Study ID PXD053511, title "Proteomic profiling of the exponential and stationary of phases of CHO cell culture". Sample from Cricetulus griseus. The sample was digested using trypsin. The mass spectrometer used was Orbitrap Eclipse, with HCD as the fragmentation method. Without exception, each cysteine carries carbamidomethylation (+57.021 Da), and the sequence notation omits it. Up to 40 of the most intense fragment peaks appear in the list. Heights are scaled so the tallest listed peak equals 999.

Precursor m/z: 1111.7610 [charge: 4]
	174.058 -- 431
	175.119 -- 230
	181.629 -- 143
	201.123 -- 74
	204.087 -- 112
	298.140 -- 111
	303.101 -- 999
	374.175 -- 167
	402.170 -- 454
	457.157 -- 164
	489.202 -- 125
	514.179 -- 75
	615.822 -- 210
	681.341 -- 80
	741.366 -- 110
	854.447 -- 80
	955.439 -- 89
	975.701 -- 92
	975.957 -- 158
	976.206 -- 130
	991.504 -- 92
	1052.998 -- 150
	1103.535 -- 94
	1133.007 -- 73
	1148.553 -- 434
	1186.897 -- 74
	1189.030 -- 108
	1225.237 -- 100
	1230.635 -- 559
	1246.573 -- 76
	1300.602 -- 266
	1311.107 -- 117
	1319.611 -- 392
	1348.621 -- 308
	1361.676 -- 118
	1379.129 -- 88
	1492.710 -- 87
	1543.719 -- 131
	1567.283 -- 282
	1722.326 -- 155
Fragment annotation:
m/z 303.10: b2
m/z 1230.64: y11
m/z 402.17: b3
m/z 174.06: b1
m/z 175.12: y1
m/z 615.82: y11++
m/z 374.18: a3
m/z 457.16: int. PEDD
m/z 1053.00: y18++
m/z 489.20: b4
m/z 1361.68: y12
m/z 741.37: y6
m/z 991.50: y8
m/z 1379.13: y23++
m/z 1492.71: y13
m/z 681.34: y12++
m/z 854.45: y7
m/z 1246.57: y21++
m/z 201.12: int. LS
m/z 1133.01: y19++
Suggested sequence: [Acetyl]-MEVSGPEDDPFLSQLHQVQCPVCQQMMPAAHINSHLDR
Conf.: 0.90
PTMs: acetylation on the N-terminus; Chemical formula: C187H291N55O61S5; Theoretical neutral mass: 4442.9963 Da; Precursor mass error: +4.2 ppm; Intensity explained: 56%; Neutral mass: 4443.015 Da